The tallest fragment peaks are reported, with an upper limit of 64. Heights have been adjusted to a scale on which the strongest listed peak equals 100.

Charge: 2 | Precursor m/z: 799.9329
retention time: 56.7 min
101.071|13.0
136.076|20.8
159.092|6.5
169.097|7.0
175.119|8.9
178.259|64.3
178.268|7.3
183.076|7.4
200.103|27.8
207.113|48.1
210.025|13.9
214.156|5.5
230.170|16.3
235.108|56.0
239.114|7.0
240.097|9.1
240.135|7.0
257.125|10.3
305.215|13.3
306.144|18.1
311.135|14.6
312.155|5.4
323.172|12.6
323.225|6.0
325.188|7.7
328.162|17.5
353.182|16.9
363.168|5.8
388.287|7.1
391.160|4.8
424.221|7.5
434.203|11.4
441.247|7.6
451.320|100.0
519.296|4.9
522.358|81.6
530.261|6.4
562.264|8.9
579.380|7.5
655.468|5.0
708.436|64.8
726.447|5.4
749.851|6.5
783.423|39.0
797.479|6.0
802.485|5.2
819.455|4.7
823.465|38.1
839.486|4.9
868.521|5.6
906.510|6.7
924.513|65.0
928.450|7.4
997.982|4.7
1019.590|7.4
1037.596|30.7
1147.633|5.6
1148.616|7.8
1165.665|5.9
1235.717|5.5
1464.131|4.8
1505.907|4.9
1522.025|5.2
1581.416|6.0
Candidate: AYAQQLTDWAK[TMTpro]
Match probability: 0.99
Close rivals: none
Modifications: a TMTpro tag on K11 | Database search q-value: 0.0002 | Observed mass: 1597.851 Da | Residues the ladder does not order: A1-Y2
What each peak is: 451.320 y1, 522.358 y2, 708.436 y3, 823.465 y4, 924.513 y5, 1037.596 y6, 519.296 y6^2, 1165.665 y7, 235.108 b2, 306.144 b3, 434.203 b4, 562.264 b5, 1019.590 y6-H2O, 1147.633 y7-H2O, 207.113 a2, 200.103 AQ internal, 257.125 QQ internal, 328.162 AQQ internal, 363.168 YAQ internal, 441.247 AQQL internal, 101.071 imm Q, 136.076 imm Y, 159.092 imm W, 305.215 intact tag

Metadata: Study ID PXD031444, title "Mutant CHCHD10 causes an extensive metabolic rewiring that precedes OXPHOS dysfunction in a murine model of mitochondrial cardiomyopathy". Sample from Mus musculus. Experimental condition: material: heart. The peptides result from digestion with trypsin. Fragmentation by HCD; spectra measured on Orbitrap Fusion Lumos.